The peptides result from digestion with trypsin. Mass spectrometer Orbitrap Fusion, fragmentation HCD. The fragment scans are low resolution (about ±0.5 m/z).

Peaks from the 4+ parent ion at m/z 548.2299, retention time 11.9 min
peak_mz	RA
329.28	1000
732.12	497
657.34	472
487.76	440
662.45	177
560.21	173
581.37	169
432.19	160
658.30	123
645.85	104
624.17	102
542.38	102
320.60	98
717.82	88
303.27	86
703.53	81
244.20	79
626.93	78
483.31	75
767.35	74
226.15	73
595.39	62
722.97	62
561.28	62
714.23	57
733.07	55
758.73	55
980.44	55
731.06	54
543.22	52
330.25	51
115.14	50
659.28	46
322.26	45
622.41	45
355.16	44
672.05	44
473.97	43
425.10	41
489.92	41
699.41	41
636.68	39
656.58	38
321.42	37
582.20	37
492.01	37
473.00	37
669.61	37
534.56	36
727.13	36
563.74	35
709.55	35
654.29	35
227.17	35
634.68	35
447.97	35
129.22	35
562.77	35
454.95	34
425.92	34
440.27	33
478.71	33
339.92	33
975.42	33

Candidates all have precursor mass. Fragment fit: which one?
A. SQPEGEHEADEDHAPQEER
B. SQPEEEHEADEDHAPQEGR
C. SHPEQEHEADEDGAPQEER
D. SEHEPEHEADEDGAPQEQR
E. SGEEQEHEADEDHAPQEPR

Candidate D: SEHEPEHEADEDGAPQEQR. b and y ions matched in the spectrum: 10 for A, 7 for B, 7 for C, 15 for D and 0 for E.

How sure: secure
Marked peaks:
| m/z | ion |
|---|---|
| 303.27 | y2 |
| 432.19 | y3 |
| 560.21 | y4 |
| 657.34 | y5 |
| 329.28 | y5 2+ |
| 483.31 | b4 |
| 975.42 | b8 |
| 581.37 | b10 2+ |
| 645.85 | b11 2+ |
| 703.53 | b12 2+ |
| 732.12 | b13 2+ |
| 542.38 | y4-H2O |
| 561.28 | y4 isotope |
| 658.30 | y5 isotope |